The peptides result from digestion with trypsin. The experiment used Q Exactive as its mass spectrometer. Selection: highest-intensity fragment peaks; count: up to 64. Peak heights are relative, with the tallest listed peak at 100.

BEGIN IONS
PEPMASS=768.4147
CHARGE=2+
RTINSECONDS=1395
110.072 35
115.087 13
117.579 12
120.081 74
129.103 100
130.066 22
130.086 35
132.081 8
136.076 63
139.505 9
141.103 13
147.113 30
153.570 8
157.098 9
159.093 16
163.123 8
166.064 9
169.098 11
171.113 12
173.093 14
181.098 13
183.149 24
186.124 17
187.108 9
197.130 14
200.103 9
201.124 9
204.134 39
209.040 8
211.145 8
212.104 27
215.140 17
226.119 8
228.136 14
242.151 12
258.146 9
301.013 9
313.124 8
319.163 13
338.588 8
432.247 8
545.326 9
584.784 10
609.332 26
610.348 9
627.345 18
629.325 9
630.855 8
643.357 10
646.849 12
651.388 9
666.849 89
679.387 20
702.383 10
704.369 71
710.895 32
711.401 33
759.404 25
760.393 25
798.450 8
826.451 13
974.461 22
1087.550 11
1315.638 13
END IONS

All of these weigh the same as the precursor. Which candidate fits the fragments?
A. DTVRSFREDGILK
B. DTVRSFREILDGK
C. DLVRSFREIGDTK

Choose B, DTVRSFREILDGK. Matched b and y ion counts: 3 for A, 8 for B and 2 for C.

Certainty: very strong, 99%
Fragment assignments:
120.081 imm(F)
129.103 y(1)-H2O
130.086 y(1)-NH3
147.113 y(1)
186.124 y(2)-H2O
187.108 y(2)-NH3
204.134 y(2)
319.163 y(3)
432.247 y(4)
545.326 y(5)
609.332 b(10)++
666.849 b(11)++
702.383 y(12)-NH3++
710.895 y(12)++
711.401 y(12)++ iso1
759.404 p-H2O++
974.461 b(8)-NH3
1087.550 b(9)-NH3
1315.638 b(11)-NH3